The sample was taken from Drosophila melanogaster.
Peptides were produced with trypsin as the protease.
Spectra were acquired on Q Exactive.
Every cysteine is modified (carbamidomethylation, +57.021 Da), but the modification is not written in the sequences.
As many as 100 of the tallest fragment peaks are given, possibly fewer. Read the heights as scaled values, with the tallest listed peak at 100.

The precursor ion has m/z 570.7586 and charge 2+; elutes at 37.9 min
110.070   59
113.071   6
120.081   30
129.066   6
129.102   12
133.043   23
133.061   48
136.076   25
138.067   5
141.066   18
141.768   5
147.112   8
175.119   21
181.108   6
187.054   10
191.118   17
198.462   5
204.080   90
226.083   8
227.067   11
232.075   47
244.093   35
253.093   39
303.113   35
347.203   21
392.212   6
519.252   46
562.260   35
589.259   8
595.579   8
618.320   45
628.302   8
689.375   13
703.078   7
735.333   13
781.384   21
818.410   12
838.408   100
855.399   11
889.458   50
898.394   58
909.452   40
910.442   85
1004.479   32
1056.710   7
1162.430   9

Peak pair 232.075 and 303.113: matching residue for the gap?
Observed difference: 71.038. Matching residue: alanine (A). Residue mass: 71.037.

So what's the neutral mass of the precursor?
1139.503 Da, calculated as (m/z − 1.00728) × 2.

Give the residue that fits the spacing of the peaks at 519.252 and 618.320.
Gap: 99.068 | Match: valine (V) | Residue mass: 99.068

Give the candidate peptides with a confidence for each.
CAAGYVGDATR [99%]

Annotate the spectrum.
175.12: y1 +R, 347.20: y3 +AT, 519.25: y5 +GD, 618.32: y6 +V, 781.38: y7 +Y, 838.41: y8 +G, 232.08: b2 +CA, 303.11: b3 +A, 133.04: a1, 204.08: a2, 129.07: internal AG, 244.09: internal GDA, 136.08: Y immonium

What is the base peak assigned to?
The m/z 838.408 peak is y8, meaning the last 8 residues (GYVGDATR), charge 1+.

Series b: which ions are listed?
b2 and b3.